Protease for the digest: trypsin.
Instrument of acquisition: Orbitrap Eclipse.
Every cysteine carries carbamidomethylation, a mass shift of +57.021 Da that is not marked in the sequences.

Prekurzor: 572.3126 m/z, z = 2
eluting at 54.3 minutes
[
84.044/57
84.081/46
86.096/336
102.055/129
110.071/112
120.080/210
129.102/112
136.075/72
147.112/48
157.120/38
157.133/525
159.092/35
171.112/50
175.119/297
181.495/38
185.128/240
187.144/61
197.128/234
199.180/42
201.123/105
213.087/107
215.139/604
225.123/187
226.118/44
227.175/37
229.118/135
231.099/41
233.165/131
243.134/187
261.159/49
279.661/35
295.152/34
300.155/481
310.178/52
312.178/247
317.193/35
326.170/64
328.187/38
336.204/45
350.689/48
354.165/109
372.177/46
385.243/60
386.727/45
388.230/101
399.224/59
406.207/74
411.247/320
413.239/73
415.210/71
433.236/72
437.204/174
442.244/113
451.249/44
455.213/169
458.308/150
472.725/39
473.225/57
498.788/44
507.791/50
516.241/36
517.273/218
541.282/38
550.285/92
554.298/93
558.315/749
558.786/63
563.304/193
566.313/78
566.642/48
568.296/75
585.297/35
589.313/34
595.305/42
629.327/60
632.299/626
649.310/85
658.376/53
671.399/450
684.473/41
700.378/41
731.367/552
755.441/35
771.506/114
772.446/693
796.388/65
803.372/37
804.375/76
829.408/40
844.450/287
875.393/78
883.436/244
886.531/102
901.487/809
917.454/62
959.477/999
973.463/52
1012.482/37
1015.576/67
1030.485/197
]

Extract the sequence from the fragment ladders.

The precursor's neutral mass is 1142.611 Da, given m/z 572.3126 and charge 2+.

Series: y; read from: C-terminus; start: water plus a proton (19.018):
y1 175.119: +156.101 = R
y2 312.178: +137.059 = H
y3 411.247: +99.069 = V
y4 558.315: +147.068 = F
y5 671.399: +113.084 = L/I
y6 772.446: +101.047 = T
y7 901.487: +129.041 = E
Remaining mass between the last y ion and MH+: 242.13 = perhaps E + L/I, or K + N (order unknown)

b series from the N-terminal end, starting value H+ (1.007):
b2 243.134: +242.127 = perhaps E + L/I, or K + N (order unknown)
b3 372.177: +129.043 = E
b4 473.225: +101.048 = T

Partial sequence: {242.127}ETLFVHR. Read L as L or I.

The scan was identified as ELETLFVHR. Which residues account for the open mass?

242.127 Da is EL, whose residues add up to 242.127.
Whole peptide: calculated 1142.608 Da, measured 1142.611.

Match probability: 99%
Peaks accounted for:
immonium E-18: 84.044
immonium L/I: 86.096
a1: 102.055
immonium H: 110.071
immonium F: 120.080
y1: 175.119
int ET-18: 213.087
a2: 215.139
b2-18: 225.123
int ET: 231.099
int LF-28: 233.165
b2: 243.134
int LF: 261.159
y4^2: 279.661
y2-17: 295.152
y2: 312.178
y5^2: 336.204
b3-18: 354.165
b3: 372.177
y6^2: 386.727
y3: 411.247
y7-18^2: 442.244
y7^2: 451.249
b4-18: 455.213
b4: 473.225
y8-18^2: 498.788
y8^2: 507.791
y4-17: 541.282
y4: 558.315
precursor-18^2: 563.304
b5-18: 568.296
y5: 671.399
y6: 772.446
y7: 901.487
Further peaks fit a co-eluting peptide: AIDLVDEAAAR/2 at m/z 572.31, with b2 185.128, b3 300.155, y3 317.193, y4 388.230, b4 413.239, y5 517.273, y6 632.299, y7 731.367, y8 844.450, y9 959.477